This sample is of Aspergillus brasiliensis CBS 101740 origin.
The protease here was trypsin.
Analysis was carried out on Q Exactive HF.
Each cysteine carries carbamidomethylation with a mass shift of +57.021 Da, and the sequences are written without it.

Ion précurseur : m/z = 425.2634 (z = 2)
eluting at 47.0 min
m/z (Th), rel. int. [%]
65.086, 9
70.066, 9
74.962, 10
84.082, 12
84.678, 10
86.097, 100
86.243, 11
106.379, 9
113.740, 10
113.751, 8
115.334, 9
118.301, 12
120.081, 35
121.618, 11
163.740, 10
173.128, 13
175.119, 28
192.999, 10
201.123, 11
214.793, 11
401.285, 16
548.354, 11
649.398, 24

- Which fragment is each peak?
  86.097: imm. L/I, 120.081: imm. F, 175.119: y1, 649.398: y5, 401.285: y3, 173.128: a2, 201.123: b2, 548.354: y4

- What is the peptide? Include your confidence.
  LSTFIIR [98%]

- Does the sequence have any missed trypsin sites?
  No missed sites.

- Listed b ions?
  b2.